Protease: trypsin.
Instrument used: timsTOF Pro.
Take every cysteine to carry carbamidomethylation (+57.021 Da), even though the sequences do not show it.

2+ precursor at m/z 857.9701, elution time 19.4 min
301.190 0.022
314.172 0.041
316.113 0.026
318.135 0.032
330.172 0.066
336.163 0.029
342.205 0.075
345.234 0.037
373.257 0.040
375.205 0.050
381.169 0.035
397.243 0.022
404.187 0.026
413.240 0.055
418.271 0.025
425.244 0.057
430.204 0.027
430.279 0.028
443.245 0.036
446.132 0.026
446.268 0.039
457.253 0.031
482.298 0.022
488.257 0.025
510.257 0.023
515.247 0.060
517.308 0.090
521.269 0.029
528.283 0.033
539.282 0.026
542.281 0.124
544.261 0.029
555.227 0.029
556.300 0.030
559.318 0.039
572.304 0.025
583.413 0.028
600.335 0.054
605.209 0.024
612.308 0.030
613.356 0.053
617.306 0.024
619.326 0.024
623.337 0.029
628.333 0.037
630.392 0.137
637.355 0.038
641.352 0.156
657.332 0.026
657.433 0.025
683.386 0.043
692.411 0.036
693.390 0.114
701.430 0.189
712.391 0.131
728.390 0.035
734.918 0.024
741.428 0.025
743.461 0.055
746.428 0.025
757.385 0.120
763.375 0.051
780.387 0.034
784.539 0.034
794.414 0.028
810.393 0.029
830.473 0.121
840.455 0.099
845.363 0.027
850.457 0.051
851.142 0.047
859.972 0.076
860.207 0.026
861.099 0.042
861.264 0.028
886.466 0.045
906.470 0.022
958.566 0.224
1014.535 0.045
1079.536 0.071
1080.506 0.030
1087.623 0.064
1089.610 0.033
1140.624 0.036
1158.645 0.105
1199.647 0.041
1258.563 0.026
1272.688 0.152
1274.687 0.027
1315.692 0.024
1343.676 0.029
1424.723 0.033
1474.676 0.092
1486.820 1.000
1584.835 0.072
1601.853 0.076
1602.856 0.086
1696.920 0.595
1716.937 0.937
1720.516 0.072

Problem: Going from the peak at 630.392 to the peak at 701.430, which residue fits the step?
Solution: The step is 71.038; alanine (A) has residue mass 71.037 and matches it.

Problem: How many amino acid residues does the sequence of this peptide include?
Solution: Number of residues: 16.

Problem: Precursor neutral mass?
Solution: 1713.926 Da, calculated as (m/z − 1.00728) × 2.

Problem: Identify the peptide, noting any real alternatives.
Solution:
  LDTLNAEKEALSGVVR: 99%

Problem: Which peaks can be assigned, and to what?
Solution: int. EAL 314.172, y3 373.257, b4-H2O 425.244, y4 430.279, b4 443.245, y5 517.308, b5-H2O 539.282, a6 600.335, b6 628.333, y6 630.392, y13++ 693.390, y7 701.430, y14-H2O++ 734.918, y8 830.473, y9 958.566, y10 1087.623, y11-H2O 1140.624, y11 1158.645, y12 1272.688, b14-NH3 1424.723, y14 1486.820, y15-NH3 1584.835, y15 1601.853, y15 M+1 1602.856

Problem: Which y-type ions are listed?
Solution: y3, y4, y5, y6, y7, y8, y9, y10, y11, y12, y13, y14 and y15.